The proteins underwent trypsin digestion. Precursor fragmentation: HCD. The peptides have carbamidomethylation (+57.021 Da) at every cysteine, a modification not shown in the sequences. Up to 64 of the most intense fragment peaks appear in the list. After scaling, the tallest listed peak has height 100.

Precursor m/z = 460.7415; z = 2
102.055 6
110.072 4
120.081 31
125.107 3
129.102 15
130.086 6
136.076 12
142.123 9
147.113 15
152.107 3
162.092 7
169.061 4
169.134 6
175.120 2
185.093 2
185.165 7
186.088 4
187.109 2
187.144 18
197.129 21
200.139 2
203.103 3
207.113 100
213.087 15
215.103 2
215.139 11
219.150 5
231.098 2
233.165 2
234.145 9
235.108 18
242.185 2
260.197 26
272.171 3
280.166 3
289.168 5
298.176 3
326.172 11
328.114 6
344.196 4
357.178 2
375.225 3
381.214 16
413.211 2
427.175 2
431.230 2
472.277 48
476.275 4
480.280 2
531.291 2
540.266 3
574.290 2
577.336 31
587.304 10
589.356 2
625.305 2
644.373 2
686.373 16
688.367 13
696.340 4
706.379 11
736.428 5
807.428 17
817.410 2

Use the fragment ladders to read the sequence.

Precursor m/z 460.7415 at 2+ works out to 919.468 Da neutral mass.

y-ion ladder, read starting at the C-terminus, from H2O plus a proton (19.018):
y1 147.113: +128.095 = K
y2 260.197: +113.084 = L/I
y3 375.225: +115.028 = D
y4 472.277: +97.052 = P
y5 587.304: +115.027 = D
y6 686.373: +99.069 = V
Final y -> MH+: 234.10 = a gap that could be A + Y, or F + S, or H + P

The steps fix (234.10 Da)VDPDLK, where a mass stands for residues that they leave open. Any L could be I.

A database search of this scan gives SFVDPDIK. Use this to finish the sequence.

234.10: SF, 234.100 by calculation
Total: 919.465 Da calculated, 919.468 Da from the precursor.

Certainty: very high
Peak labels:
- 147.113: y1
- 260.197: y2
- 375.225: y3
- 472.277: y4
- 587.304: y5
- 686.373: y6
- 235.108: b2
- 129.102: y1-H2O
- 130.086: y1-NH3
- 242.185: y2-H2O
- 207.113: a2
- 185.093: internal DP-CO
- 187.109: internal VD-CO
- 213.087: internal DP
- 215.103: internal VD
- 326.172: internal PDI
- 328.114: internal DPD
- 120.081: immonium F